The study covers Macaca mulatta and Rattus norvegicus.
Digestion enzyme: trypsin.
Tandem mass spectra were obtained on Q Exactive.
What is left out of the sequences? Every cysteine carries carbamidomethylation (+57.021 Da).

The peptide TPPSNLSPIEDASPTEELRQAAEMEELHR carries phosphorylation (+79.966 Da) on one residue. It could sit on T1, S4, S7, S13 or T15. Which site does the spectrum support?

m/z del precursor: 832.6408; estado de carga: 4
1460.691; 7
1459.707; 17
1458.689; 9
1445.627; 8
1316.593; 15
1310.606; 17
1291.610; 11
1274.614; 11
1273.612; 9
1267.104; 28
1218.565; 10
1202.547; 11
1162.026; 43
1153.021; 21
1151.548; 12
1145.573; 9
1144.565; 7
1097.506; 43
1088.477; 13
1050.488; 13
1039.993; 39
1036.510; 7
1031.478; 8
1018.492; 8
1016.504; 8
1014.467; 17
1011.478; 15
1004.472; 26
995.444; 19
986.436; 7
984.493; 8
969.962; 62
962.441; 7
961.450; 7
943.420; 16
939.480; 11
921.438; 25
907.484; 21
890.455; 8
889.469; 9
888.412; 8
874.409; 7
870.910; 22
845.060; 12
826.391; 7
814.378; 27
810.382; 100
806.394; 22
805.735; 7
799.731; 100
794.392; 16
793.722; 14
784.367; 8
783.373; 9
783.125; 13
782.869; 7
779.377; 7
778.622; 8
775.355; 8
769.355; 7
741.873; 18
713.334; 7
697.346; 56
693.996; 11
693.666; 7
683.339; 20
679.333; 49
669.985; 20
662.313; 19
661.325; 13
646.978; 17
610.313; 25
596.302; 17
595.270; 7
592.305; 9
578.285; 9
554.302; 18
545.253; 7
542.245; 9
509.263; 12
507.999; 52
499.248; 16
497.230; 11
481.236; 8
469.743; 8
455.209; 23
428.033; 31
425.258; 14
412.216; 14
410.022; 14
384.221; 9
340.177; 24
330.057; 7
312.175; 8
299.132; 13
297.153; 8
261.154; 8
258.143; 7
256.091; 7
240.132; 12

The modification is on S13: TPPSNLSPIEDAS[Phospho]PTEELRQAAEMEELHR. The evidence from y16^3 at 646.978, y15^2 at 921.438 and y16^2 at 969.962 fits S13 and not T15. The site that agrees with b7 at 697.346, b8 at 794.392 and b9 at 907.484 is S13 and not S7. b6 at 610.313, b7 at 697.346 and b9 at 907.484 will fit S13 but will not fit S4.

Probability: 90%
Peak annotations: 969.962 y16^2 | 697.346 b7 | 679.333 b7-H2O | 1097.506 y19-H3PO4^2 | 1162.026 y20-H3PO4^2 | 1039.993 y18-H3PO4^2 | 1267.104 y22-H3PO4^2 | 814.378 y6 | 1004.472 y17-H3PO4^2 | 610.313 b6 | 921.438 y15^2 | 455.209 int. PIED | 870.910 y14^2 | 806.394 y13^2 | 907.484 b9 | 683.339 y5 | 554.302 y4 | 741.873 y12^2 | 646.978 y16^3 | 596.302 int. PPSNLS | 1310.606 y23-H3PO4^2 | 1014.467 y8 | 943.420 y7 | 499.248 int. PSNLS | 794.392 b8 | 425.258 y3 | 412.216 int. PSNL | 299.132 int. PSN | 1151.548 b11 | 497.230 b5 | 1291.610 b13-H3PO4 | 1218.565 y21-H3PO4^2 | 592.305 b6-H2O | 889.469 b9-H2O | 312.175 y2 | 890.455 b9-NH3 | 961.450 y16-NH3^2 | 1036.510 b10